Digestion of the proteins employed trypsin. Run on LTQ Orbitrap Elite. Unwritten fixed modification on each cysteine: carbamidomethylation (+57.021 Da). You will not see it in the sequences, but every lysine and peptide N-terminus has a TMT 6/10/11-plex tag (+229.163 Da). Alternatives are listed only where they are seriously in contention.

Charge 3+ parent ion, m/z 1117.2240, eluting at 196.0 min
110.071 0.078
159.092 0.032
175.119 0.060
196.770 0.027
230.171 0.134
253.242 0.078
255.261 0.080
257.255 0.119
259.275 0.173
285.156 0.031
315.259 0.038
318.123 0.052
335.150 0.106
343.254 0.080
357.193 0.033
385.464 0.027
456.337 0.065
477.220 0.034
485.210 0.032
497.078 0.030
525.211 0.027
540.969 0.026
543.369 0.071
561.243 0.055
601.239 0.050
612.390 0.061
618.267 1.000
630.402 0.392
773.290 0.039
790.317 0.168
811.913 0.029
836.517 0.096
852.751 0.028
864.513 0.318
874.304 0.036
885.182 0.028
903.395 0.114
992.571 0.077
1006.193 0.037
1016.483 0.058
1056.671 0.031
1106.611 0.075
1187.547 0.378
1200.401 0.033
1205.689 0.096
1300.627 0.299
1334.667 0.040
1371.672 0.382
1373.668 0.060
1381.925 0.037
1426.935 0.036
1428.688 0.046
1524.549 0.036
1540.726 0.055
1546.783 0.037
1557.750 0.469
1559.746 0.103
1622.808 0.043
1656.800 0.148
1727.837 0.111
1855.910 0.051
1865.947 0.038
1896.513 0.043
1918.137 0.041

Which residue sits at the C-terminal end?
That is arginine (R).

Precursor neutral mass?
Multiplying (m/z − 1.00728) by 3 gives a neutral mass of 3348.650 Da.

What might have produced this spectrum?
LLSSPHQNVCEQAVWALGNIIGDGPECR (0.99)

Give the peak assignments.
110.07 imm H; 159.09 imm W; 175.12 y1; 230.17 tag ion; 285.16 int LGN; 315.26 a1; 318.12 y2-NH3; 335.15 y2; 343.25 b1; 357.19 int AVW; 456.34 b2; 477.22 int PHQN; 543.37 b3; 561.24 y4; 601.24 y5-NH3; 612.39 b4-H2O; 618.27 y5; 630.40 b4; 773.29 y7-NH3; 790.32 y7; 811.91 b12 2+; 836.52 a6; 864.51 b6; 903.40 y8; 992.57 b7; 1016.48 y9; 1106.61 b8; 1187.55 y11; 1205.69 b9; 1300.63 y12; 1371.67 y13; 1540.73 y14-NH3; 1557.75 y14; 1622.81 b12; 1656.80 y15; 1727.84 y16; 1855.91 y17

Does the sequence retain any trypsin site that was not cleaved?
It has none.

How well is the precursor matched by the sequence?
Theoretical m/z = 1117.2255, thus error = -1.3 ppm.

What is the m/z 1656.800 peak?
At m/z 1656.800 the ion is y15, which denotes the last 15 residues (VWALGNIIGDGPECR), charge 1+.